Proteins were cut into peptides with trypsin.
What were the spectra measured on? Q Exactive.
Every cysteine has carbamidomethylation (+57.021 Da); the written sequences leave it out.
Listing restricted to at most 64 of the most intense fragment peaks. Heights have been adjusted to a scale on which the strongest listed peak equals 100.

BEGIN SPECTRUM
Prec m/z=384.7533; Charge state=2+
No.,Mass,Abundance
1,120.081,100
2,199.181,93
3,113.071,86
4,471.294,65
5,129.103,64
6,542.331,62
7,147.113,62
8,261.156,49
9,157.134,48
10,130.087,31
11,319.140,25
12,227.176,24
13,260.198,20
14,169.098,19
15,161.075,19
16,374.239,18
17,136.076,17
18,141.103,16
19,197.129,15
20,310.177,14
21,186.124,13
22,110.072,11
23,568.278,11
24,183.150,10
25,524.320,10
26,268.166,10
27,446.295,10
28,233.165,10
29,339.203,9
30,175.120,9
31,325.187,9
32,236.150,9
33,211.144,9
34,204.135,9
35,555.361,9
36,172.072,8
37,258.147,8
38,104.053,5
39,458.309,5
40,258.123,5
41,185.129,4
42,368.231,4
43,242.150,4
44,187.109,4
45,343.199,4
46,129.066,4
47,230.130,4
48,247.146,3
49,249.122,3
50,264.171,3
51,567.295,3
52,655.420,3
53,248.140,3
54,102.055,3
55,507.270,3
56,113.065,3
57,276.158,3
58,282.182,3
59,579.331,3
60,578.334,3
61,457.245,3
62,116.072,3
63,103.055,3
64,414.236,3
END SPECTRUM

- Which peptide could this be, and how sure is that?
  * LIAPLGGK - 99%

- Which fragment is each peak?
  y1 = 147.113; y2 = 204.135; y3 = 261.156; y4 = 374.239; y5 = 471.294; y5 2+ = 236.150; y6 = 542.331; y7 = 655.420; b2 = 227.176; y1-H2O = 129.103; y1-NH3 = 130.087; y2-H2O = 186.124; y2-NH3 = 187.109; a2 = 199.181; int PLG = 268.166; int IAP = 282.182; int PLGG = 325.187; int APLG = 339.203

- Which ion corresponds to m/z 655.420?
  For m/z 655.420, the assignment is y7: the last 7 residues (IAPLGGK), charge 1+.

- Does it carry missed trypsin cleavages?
  None.